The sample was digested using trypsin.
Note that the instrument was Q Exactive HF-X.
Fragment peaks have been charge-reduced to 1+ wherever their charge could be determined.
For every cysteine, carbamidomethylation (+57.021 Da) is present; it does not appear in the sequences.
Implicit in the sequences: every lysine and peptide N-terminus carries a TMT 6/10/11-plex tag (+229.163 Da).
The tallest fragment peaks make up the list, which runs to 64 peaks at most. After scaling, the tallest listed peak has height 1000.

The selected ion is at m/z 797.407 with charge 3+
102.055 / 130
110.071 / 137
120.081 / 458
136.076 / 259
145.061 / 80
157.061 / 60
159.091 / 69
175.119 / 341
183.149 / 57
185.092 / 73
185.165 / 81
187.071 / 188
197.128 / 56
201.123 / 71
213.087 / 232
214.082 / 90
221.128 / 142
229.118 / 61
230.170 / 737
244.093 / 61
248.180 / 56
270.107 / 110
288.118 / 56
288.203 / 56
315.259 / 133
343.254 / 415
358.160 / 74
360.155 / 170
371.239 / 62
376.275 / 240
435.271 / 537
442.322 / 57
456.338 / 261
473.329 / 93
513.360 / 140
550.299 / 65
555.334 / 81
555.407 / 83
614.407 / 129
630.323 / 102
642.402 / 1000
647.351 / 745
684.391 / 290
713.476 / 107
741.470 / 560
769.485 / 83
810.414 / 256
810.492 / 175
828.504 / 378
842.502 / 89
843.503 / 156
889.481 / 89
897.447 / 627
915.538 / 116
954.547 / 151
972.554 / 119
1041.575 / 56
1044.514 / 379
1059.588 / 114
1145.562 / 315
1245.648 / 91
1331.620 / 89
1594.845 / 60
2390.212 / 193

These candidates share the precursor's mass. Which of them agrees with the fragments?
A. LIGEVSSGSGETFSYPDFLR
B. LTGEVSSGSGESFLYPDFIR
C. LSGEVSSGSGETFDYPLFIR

Answer: A

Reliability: confident, 99%
Peak identities:
mz,ion
175.119,y1 +R
288.203,y2 +L
435.271,y3 +F
550.299,y4 +D
647.351,y5 +P
810.414,y6 +Y
897.447,y7 +S
1044.514,y8 +F
1145.562,y9 +T
1331.620,y11 +GE
343.254,b1 +L
456.338,b2 +I
513.360,b3 +G
642.402,b4 +E
741.470,b5 +V
828.504,b6 +S
915.538,b7 +S
972.554,b8 +G
1059.588,b9 +S
1245.648,b11 +GE
630.323,y5-NH3
810.492,b6-H2O
954.547,b8-H2O
1041.575,b9-H2O
315.259,a1
614.407,a4
713.476,a5
2390.212,p
145.061,int. SG
185.092,int. PD-CO
187.071,int. GE
201.123,int. EV-CO
213.087,int. PD
229.118,int. EV
270.107,int. GET-H2O
288.118,int. GET
360.155,int. PDF
102.055,imm(E)
120.081,imm(F)
136.076,imm(Y)
230.170,tag ion